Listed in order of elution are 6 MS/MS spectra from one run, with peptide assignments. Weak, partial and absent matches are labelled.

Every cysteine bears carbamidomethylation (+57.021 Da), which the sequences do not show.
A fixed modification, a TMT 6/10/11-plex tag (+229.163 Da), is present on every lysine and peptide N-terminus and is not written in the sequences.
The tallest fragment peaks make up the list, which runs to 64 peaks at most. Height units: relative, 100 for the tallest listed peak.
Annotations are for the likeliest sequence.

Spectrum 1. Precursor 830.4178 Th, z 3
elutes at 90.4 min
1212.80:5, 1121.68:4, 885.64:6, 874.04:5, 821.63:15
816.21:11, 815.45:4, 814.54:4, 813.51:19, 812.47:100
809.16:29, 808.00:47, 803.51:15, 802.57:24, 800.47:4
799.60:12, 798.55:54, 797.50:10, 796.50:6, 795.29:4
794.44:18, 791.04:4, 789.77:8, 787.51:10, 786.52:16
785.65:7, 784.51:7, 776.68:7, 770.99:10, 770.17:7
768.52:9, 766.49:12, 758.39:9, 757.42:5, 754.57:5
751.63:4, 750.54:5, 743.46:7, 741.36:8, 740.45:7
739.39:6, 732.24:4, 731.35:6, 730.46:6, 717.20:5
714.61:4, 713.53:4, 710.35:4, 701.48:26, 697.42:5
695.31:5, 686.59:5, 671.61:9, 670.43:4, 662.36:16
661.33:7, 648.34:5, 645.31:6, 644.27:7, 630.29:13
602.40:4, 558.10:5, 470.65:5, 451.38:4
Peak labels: -
Best match: none found
Precursor neutral mass: 2488.232 Da

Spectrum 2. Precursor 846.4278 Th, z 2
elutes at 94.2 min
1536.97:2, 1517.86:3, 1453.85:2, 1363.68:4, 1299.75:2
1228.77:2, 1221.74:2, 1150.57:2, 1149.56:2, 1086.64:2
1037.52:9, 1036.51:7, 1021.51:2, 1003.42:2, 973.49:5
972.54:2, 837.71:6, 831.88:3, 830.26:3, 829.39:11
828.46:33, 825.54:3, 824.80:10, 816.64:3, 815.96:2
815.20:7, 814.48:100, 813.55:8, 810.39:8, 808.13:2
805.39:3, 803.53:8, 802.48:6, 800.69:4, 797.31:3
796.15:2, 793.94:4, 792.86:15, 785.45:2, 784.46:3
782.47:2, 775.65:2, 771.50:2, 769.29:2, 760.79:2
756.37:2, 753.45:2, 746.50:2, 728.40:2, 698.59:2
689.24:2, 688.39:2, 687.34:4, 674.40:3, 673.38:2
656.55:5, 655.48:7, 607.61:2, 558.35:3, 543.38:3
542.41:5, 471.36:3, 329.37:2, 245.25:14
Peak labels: -
Best match: no reliable match
Precursor neutral mass: 1690.841 Da

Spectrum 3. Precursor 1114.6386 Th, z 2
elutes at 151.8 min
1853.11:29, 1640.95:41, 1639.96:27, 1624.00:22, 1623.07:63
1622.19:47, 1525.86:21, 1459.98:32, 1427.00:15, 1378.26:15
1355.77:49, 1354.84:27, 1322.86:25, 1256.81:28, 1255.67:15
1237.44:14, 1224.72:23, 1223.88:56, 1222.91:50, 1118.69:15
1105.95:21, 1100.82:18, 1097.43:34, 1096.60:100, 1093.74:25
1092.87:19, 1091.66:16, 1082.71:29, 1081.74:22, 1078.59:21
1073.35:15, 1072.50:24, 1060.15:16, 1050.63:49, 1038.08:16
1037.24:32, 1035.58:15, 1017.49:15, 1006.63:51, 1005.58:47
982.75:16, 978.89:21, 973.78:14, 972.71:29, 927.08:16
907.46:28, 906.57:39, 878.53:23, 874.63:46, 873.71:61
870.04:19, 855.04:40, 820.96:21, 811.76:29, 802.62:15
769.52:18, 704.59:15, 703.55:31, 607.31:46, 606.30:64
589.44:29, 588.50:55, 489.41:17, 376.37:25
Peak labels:
606.30 → b3+
873.71 → y6+
588.50 → y3+
1222.91 → y9+
1622.19 → y12+
1005.58 → b6+
906.57 → b5+
703.55 → y4+
811.76 → y12++
972.71 → y7+
907.46 → b5+ 13C
1354.84 → b9+
1639.96 → b12+
376.37 → y1+
878.53 → a5+
870.04 → b13++
769.52 → b4+
489.41 → y2+
1118.69 → b7+
802.62 → y5+
1255.67 → b8+
704.59 → y4+ 13C
973.78 → y7+ 13C
Best match: NFDYHVLHVAVDVIK with an M+1 precursor
Confidence in the match: very high
Monoisotopic mass: 2226.2567 Da | Explained intensity: 37% | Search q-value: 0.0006 | Source protein: Prostaglandin G/H synthase 1 (Ptgs1, P22437) | Precursor neutral mass: 2227.263 Da (M+1 peak)

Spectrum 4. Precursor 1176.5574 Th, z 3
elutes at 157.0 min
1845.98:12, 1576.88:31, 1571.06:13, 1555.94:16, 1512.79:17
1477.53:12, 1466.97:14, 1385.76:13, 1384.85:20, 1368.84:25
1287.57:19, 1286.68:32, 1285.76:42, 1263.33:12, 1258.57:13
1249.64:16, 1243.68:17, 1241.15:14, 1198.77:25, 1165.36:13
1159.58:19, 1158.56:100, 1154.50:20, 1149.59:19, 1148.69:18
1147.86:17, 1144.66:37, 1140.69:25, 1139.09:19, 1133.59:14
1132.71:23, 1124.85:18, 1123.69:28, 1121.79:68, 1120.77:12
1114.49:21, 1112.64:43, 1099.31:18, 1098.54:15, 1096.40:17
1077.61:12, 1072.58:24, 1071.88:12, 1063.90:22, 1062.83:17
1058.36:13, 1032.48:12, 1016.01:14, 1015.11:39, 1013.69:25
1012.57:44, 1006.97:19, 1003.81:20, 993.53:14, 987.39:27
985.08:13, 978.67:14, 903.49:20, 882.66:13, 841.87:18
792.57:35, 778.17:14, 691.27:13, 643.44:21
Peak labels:
1012.57 → y7+
1285.76 → y9+
792.57 → y5+
1286.68 → y9+ 13C
1576.88 → b28++
1368.84 → b24++
1013.69 → y7+ 13C
1198.77 → y8+
1072.58 → b19++
643.44 → y9++
1384.85 → y10+
903.49 → b7-H2O+
1512.79 → b27++
978.67 → b17-H2O++ or b8+
778.17 → y12++
1385.76 → y10+ 13C
1258.57 → b22++
1845.98 → b16+
1477.53 → b26++
Best match: SCQGDSGGPVVCNGQLQGIVSWGYGCAQK
Confidence in the match: high
Monoisotopic mass: 3526.6797 Da | Explained intensity: 31% | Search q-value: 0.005 | Precursor neutral mass: 3526.650 Da

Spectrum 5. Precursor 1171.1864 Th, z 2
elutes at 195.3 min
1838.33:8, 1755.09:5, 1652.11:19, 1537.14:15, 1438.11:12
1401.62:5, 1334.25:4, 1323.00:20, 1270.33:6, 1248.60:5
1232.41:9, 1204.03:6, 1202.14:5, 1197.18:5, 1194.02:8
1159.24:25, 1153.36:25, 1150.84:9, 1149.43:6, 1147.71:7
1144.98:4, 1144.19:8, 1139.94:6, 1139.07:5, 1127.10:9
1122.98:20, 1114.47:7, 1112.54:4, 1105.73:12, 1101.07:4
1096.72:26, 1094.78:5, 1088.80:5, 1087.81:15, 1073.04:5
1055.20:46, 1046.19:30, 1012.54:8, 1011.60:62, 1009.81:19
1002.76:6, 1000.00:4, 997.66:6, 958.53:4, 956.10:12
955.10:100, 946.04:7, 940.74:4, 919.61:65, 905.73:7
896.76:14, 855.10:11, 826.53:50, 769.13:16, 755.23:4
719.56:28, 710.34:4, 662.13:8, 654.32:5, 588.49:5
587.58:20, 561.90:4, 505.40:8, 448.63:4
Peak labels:
955.10 → b14++
919.61 → b13++
1011.60 → b15++
826.53 → b11++
1055.20 → b16++
1046.19 → b16-H2O++
719.56 → b9++
1323.00 → b8+
1122.98 → b6+
587.58 → b1+
1652.11 → b11+
1009.81 → b5+
769.13 → b10++
1537.14 → b10+
896.76 → b4+
1438.11 → b9+
855.10 → b12++
1838.33 → b13+
1194.02 → b7+
588.49 → b1+ 13C
1755.09 → y17+
Best match: KPLVIIAEDVDGEALSTL
Confidence in the match: very high
Monoisotopic mass: 2340.3558 Da | Explained intensity: 64% | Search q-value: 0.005 | Source protein: 60 kDa heat shock protein, mitochondrial (Hspd1, P63038) | Precursor neutral mass: 2340.358 Da

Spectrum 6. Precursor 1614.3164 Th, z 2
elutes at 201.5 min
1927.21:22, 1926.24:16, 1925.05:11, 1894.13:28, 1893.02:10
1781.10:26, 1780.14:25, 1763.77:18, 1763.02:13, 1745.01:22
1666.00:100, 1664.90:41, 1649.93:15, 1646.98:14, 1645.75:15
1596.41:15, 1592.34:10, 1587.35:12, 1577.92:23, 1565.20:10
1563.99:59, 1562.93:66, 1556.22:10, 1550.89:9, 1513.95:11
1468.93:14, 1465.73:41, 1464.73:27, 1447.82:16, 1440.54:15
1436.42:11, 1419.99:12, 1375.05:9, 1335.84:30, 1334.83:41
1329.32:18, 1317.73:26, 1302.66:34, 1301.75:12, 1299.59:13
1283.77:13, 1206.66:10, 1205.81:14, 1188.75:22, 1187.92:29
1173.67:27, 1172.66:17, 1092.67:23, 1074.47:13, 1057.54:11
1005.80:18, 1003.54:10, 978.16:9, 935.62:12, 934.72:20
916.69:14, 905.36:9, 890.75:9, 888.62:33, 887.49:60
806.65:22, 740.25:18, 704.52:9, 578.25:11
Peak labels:
1562.93 → b13+
887.49 → y7+
1563.99 → b13+ 13C
1664.90 → y14+
1334.83 → b11+
888.62 → y7+ 13C
1335.84 → b11+ 13C
1187.92 → b10-H2O+
1464.73 → y12+
1781.10 → y15+ 13C
1317.73 → b11-NH3+
1780.14 → y15+
1092.67 → b9+
1577.92 → y13+
1927.21 → b16+ 13C
806.65 → b6+
1745.01 → b15-H2O+
934.72 → b7+
1005.80 → b8+
1172.66 → y10+
1926.24 → b16+
1447.82 → b12+
1649.93 → b14+
1205.81 → b10+
916.69 → b7-H2O+
1283.77 → y11-H2O+
1763.02 → b15+
1301.75 → y11+
1419.99 → a12+
935.62 → b7+ 13C
1206.66 → b10+ 13C
1893.02 → y16+
890.75 → y15++
Best match: TLSSSTQASIEIDSLYEGIDFYTSITR with an M+1 precursor
Confidence in the match: very high
Monoisotopic mass: 3225.6132 Da | Explained intensity: 59% | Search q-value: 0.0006 | Source protein: Heat shock cognate 71 kDa protein (Hspa8, P63017) | Precursor neutral mass: 3226.618 Da (M+1 peak)

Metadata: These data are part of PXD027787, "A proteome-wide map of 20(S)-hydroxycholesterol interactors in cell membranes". The sample was taken from Mus musculus. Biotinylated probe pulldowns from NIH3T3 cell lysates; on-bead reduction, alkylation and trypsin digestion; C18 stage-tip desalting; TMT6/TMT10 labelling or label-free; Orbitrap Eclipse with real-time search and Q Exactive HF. Proteins were proteolysed with trypsin. Ions fragmented via CID. Fragment m/z values are accurate only to about 0.5.